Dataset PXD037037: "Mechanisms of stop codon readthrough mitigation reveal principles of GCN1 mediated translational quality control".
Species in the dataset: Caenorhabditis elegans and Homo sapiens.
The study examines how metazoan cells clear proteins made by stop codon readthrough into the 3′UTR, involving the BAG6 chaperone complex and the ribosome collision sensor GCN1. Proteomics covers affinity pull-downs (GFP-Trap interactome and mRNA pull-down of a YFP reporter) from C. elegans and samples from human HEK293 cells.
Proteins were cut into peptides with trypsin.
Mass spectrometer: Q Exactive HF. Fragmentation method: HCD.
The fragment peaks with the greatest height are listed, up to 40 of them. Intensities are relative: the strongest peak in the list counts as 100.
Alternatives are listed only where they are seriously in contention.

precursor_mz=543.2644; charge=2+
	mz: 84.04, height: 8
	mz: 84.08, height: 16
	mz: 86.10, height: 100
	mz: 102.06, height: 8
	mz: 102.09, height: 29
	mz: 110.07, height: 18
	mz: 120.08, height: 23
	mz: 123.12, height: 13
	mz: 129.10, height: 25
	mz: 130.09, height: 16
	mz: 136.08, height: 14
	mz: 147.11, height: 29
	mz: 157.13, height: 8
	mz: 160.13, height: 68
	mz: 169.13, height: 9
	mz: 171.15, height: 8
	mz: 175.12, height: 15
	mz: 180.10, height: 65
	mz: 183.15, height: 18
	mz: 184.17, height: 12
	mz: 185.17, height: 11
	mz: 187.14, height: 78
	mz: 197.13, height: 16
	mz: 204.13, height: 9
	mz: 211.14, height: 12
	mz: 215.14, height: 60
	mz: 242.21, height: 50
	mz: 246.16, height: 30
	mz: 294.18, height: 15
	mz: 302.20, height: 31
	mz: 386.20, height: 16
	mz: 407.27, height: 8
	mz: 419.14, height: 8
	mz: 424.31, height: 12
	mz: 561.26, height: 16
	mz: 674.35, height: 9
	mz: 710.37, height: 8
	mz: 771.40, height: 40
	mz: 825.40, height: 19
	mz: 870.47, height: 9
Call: LM(+15.99)DTSDLFK
Confidence: 99%
Alternatives: none in contention
Modified residues: oxidation on M2
Molecular formula: C47H76N10O17S
Calculated mass: 1084.5111 Da
Precursor mass error: +2.9 ppm
Bond coverage: 5 of 8
Source protein: Spectrin beta chain (unc-70, E0AHA7)
Protein's organism: Caenorhabditis elegans
Annotated peaks: y1+ (147.11), y2+ (294.18), y3+ (407.27), y6+ (710.37), y7+ (825.40), y1-H2O+ (129.10), y1-NH3+ (130.09), b2-CH4SO+ (197.13), internal DTSD (419.14), immonium K-NH3 (84.08), immonium L/I (86.10), immonium F (120.08)